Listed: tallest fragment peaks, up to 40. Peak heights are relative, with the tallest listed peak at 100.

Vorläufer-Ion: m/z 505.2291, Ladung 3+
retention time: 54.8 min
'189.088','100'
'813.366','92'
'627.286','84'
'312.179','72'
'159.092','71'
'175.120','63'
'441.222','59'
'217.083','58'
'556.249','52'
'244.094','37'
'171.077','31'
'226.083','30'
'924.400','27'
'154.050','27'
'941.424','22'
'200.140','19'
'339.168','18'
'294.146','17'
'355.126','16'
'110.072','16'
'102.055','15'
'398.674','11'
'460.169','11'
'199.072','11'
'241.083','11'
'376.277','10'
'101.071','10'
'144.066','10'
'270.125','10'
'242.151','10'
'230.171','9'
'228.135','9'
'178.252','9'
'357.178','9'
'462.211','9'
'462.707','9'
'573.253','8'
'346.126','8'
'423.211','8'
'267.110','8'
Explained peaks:
y(1)+ 175.120
y(2)+ 312.179
y(3)+ 441.222
y(4)+ 556.249
y(5)+ 627.286
y(6)+ 813.366
y(7)+ 941.424
b(2)+ 217.083
b(3)+ 346.126
b(4)+ 460.169
b(5)+ 573.253
y(3)-H2O+ 423.211
y(6)-NH3++ 398.674
y(7)-NH3+ 924.400
y(7)-H2O++ 462.211
y(7)-NH3++ 462.707
b(2)-H2O+ 199.072
a(2)+ 189.088
internal-NL-CO 200.140
internal-EN-H2O 226.083
internal-NL 228.135
internal-LQ 242.151
internal-EN 244.094
internal-EH 267.110
internal-ENL-H2O 339.168
internal-ENL 357.178
imm. Q 101.071
imm. E 102.055
imm. H 110.072
imm. W 159.092
Putative peptide: SEENLQWADEHR
Confidence: very strong, 99%
Molecular formula: C63H92N20O24; Monoisotopic mass: 1512.6593 Da; Error: +4.0 ppm; Protein's organism: Desulfitobacterium hafniense; Measured neutral mass: 1512.665 Da

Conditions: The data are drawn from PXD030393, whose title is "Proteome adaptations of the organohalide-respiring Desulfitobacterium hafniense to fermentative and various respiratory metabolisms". organism=Desulfitobacterium hafniense DCB-2. Experimental condition: strain: DCB-2; material: cells; extract: OFF-Gel peptide fraction; fraction: 01. Proteolytic enzyme: trypsin. The instrument in this experiment was Orbitrap Fusion Lumos; ions were fragmented by HCD.